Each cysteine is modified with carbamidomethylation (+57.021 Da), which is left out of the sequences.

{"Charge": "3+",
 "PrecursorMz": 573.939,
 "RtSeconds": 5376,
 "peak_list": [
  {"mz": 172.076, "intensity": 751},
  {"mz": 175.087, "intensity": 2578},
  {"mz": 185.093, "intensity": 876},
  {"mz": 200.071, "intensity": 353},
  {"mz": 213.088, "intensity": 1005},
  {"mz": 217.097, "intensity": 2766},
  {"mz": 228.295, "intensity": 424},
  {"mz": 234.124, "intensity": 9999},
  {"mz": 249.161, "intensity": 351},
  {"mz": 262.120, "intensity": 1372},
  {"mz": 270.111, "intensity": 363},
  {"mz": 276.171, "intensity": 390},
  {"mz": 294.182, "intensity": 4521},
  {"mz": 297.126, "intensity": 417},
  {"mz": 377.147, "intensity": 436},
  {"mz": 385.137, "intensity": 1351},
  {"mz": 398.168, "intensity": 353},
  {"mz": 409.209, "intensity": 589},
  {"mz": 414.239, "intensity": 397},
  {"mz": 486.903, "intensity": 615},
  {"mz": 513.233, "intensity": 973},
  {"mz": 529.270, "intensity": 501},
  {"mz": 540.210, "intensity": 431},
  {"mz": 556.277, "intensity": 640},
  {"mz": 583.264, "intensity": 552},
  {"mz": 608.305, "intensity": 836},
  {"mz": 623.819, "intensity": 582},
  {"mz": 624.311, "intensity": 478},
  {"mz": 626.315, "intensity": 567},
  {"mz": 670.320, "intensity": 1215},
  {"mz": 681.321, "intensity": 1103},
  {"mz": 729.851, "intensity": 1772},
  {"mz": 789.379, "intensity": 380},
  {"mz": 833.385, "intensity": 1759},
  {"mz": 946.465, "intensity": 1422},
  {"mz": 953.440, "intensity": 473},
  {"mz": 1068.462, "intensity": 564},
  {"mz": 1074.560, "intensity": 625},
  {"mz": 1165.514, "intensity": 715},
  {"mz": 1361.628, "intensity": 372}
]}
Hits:
* NFPDGDKLYNFDFK, probability 99%
Molecular formula: C81H110N18O24; Share of listed intensity explained: 73%; Backbone bonds with an ion: 10 of 13; Neutral mass: 1718.795 Da
Ions assigned:
mz,ion
185.093,internal-PD-CO
213.088,internal-PD
234.124,a2
262.120,b2
270.111,internal-PDG
276.171,y2-H2O
294.182,y2
377.147,internal-NFD
385.137,internal-PDGD
409.209,y3
486.903,y12+++
513.233,internal-PDGDK
529.270,y8-NH3++
540.210,internal-YNFD
556.277,y4
623.819,y10++
626.315,internal-PDGDKL
670.320,y5
681.321,y11++
729.851,y12++
833.385,y6
946.465,y7
1074.560,y8
1361.628,y11

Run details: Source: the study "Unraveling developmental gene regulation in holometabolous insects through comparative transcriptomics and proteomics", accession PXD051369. The sample analysed here came from Bombyx mori. The sample: material: whole animal; time: pupa, day 3 post-pupation; stage: pupa. Digested with trypsin. Spectra were recorded on Orbitrap Exploris 480 using HCD fragmentation.